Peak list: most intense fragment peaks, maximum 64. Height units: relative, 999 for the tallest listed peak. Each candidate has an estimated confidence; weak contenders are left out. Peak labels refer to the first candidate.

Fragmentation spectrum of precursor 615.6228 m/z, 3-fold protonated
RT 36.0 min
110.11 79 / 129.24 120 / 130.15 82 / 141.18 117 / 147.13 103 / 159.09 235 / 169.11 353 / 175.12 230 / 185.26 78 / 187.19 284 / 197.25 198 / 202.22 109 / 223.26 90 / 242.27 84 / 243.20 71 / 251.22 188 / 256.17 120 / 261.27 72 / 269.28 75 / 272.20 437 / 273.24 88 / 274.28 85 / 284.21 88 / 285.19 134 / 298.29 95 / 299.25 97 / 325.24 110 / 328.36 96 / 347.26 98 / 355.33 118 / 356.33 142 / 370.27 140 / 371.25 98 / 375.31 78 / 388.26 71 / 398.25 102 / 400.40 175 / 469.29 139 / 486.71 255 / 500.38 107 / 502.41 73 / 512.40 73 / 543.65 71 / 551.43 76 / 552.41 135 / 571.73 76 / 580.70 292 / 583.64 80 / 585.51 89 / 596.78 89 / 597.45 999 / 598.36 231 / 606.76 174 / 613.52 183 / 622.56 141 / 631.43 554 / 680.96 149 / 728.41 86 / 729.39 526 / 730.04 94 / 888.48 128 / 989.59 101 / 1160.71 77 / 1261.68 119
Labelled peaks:
- 175.12: y(1) +R
- 272.20: y(2) +P
- 400.40: y(3) +K
- 613.52: y(5) +NV
- 728.41: y(6) +D
- 888.48: y(7) +C(cam)
- 989.59: y(8) +T
- 552.41: y(9)(2+) +N
- 1160.71: y(10) +G
- 580.70: y(10)(2+)
- 1261.68: y(11) +T
- 631.43: y(11)(2+)
- 680.96: y(12)(2+) +V
- 729.39: y(13)(2+) +P
- 187.19: b(2) +GE
- 388.26: b(4) +SN
- 571.73: y(10)-H2O(2+)
- 622.56: y(11)-H2O(2+)
- 169.11: b(2)-H2O
- 256.17: b(3)-H2O
- 370.27: b(4)-H2O
- 159.09: a(2)
Call: GESNPVTGNTC(cam)DNVKPR (99%)
Mass error: -0.9 ppm; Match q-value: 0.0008; Observed mass: 1843.847 Da

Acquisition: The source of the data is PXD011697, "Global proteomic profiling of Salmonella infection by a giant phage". This one is from Salmonella phage SPN3US. Sample details: material: cells; medium: M9CA medium with glucose. The enzyme used for digestion was trypsin. Instrument for these spectra: Orbitrap Fusion Lumos. Fragment masses are of low resolution, good to about 0.5 m/z.